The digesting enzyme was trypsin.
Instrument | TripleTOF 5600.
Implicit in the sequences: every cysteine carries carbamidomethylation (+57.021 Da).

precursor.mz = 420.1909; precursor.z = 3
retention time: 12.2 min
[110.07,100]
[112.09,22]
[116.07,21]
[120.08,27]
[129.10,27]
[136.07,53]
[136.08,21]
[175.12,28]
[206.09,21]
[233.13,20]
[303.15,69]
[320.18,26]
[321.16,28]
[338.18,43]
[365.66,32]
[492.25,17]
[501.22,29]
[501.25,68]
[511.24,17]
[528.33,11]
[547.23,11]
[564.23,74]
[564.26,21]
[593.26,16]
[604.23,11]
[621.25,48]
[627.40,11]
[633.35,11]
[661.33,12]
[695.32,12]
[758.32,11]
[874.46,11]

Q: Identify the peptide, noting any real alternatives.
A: YREDGHYYR [99%]

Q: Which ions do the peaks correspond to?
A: 110.07 H immonium, 564.23 b4, 303.15 b2-17, 501.25 y3, 136.07 Y immonium, 621.25 b5, 338.18 y2, 175.12 y1, 321.16 y2-17, 320.18 b2, 112.09 R-17 immonium, 695.32 y5, 604.23 b5-17, 758.32 b6

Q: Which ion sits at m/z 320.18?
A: m/z 320.18 corresponds to b2, i.e. the first 2 residues (YR), charge 1+.

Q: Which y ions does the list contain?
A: y1, y2, y3 and y5.

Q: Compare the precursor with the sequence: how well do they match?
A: The calculated m/z comes out at 420.1915, for an error of -1.4 ppm.

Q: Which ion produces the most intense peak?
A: What appears at m/z 110.07 is H immonium, namely the immonium ion of histidine.